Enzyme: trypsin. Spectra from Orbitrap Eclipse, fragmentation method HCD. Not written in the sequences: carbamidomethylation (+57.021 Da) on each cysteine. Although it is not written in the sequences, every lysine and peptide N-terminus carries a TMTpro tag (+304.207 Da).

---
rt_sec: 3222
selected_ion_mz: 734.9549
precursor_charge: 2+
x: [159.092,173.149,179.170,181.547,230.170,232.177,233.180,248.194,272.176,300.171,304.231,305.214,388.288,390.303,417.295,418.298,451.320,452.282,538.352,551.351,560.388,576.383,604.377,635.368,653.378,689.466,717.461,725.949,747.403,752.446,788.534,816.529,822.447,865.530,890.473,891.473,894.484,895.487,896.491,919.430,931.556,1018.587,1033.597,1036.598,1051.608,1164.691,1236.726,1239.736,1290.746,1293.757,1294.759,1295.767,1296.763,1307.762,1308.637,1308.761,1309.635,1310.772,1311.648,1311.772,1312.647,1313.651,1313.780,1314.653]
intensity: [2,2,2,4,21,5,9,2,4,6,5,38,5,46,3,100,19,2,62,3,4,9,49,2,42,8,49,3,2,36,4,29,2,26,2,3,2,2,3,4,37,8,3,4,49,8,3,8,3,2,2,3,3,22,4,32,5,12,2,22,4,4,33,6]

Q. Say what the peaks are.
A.
451.320,y1 +K
538.352,y2 +S
653.378,y3 +D
752.446,y4 +V
865.530,y5 +L
1051.608,y6 +W
418.298,b1 +I
604.377,b2 +W
717.461,b3 +L
816.529,b4 +V
931.556,b5 +D
1018.587,b6 +S
635.368,y3-H2O
1033.597,y6-H2O
390.303,a1
576.383,a2
689.466,a3
788.534,a4
725.949,prec-H2O++
272.176,internal WL-CO
300.171,internal WL
159.092,imm. W
305.214,whole tag

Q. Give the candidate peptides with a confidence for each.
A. IWLVDSK
ID confidence: 99%
Other possibilities: none

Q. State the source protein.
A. NADP-dependent malic enzyme (Me1, P06801), residues 331 to 337.